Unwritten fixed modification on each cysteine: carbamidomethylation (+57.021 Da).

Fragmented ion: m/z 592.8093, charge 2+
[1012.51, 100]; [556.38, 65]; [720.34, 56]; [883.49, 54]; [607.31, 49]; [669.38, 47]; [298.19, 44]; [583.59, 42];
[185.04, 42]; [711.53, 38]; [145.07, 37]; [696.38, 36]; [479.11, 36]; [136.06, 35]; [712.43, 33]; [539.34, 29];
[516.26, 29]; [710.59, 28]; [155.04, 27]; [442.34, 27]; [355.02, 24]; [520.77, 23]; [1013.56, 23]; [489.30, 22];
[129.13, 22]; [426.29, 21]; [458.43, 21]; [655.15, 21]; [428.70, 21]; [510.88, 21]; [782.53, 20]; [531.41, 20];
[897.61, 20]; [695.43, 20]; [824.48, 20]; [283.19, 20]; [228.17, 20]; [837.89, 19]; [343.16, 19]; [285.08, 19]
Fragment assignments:
  185.04 y1
  343.16 y3
  442.34 y4
  556.38 y5
  669.38 y6
  782.53 y7
  897.61 y8
  1012.51 y9
  516.26 b5
  539.34 y5-NH3
  155.04 b2-H2O
  824.48 b8-H2O
  145.07 a2
  583.59 precursor-H2O++
  1013.56 y9 iso1
Shortlist:
* ATDDLINVTGR(+10.01) (prob. 99%)
Precursor error: -2.7 ppm
Matched intensity: 43%
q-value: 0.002
Order taken from the database: A1-T2, T9-G10

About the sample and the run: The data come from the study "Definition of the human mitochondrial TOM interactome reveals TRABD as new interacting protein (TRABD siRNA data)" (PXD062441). In terms of species, the sample is from Homo sapiens. Sample conditions: strain: HEK293 Flp-In T-REx; material: whole cell lysate; medium: SILAC DMEM high glucose with 10% dialyzed FBS; time: 72 h after siRNA transfection; silac mix: TRABD siRNA versus non-targeting siRNA. Digestion was done with trypsin. Tandem mass spectra were obtained on Orbitrap Ascend by means of HCD fragmentation. Fragments were measured at unit resolution, so match them within 0.5 m/z.